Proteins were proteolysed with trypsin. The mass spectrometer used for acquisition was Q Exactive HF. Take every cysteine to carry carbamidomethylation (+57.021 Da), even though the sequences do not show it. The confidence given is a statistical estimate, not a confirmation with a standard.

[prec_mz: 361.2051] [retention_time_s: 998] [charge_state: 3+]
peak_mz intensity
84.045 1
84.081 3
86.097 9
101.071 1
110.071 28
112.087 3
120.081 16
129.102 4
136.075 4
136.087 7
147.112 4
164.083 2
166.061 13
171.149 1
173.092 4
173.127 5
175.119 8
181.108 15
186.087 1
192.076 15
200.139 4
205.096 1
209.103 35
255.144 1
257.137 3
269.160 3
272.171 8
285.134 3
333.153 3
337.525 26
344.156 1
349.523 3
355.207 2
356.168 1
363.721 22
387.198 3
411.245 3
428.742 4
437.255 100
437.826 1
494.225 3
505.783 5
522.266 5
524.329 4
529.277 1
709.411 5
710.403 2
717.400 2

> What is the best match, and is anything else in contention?
AHFGQIRPR, 0.99

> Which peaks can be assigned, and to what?
84.045: imm(Q-17); 86.097: imm(L/I); 101.071: imm(Q); 110.071: imm(H); 112.087: imm(R-17); 120.081: imm(F); 175.119: y1; 181.108: a2; 186.087: internal GQ; 205.096: internal FG; 209.103: b2; 255.144: y2-17; 257.137: internal HF-28; 272.171: y2; 285.134: internal HF; 333.153: internal FGQ; 337.525: y8(3+); 356.168: b3; 363.721: y6(2+); 411.245: y3-17; 428.742: y7-17(2+); 437.255: y7(2+); 505.783: y8(2+); 524.329: y4-17; 709.411: y6-17